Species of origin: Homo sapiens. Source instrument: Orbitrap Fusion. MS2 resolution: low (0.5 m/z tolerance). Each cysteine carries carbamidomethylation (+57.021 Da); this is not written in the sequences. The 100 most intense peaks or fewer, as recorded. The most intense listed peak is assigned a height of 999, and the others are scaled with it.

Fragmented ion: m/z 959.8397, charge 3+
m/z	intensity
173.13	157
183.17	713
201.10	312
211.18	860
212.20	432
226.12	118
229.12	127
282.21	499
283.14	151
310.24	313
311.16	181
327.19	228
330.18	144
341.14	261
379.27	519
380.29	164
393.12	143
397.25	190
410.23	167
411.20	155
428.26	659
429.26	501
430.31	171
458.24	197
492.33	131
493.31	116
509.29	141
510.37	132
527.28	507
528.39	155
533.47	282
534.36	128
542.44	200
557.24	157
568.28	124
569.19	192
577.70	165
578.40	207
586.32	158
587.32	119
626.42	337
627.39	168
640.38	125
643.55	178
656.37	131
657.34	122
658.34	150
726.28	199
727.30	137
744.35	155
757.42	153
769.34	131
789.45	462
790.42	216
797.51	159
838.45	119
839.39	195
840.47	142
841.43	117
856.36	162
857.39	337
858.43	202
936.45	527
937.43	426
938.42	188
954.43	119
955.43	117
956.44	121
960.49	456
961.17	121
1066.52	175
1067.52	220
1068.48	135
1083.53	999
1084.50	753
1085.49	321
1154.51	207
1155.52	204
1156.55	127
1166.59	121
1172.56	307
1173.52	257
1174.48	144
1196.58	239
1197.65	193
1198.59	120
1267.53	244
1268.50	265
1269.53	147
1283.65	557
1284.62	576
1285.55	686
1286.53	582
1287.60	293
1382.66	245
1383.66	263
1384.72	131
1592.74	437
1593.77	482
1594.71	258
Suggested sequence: VTVEPQDSGTSALPLVSLFFYVVTDGK[+8.0142]
Confidence: very high, 99%
Modifications: a heavy SILAC label on K27
Calculated monoisotopic mass: 2876.4939 Da
Intensity explained: 44%
Cleavages seen: 14 of 26
Neutral mass: 2876.497 Da
Fragment assignments: y9 1083.53, y9+i 1084.50, b13 1285.55, y4 428.26, b13+i 1286.53, y11 1283.65, y8 936.45, y5 527.28, b3-H2O 282.21, y14+i 1593.77, y7 789.45, y14 1592.74, y6 626.42, b2 201.10, b12 1172.56, b12+i 1173.52, b14 or y12 1382.66, y10 1196.58, y3 327.19, y7+i 790.42, b12-H2O 1154.51, y9^2 542.44, b8-NH3 839.39, y10+i 1197.65, b13^2 643.55, y9-NH3 1066.52, y6+i 627.39, y4-H2O 410.23, b8 856.36, a2 173.13, y5+i 528.39, b7 769.34, b8-H2O 838.45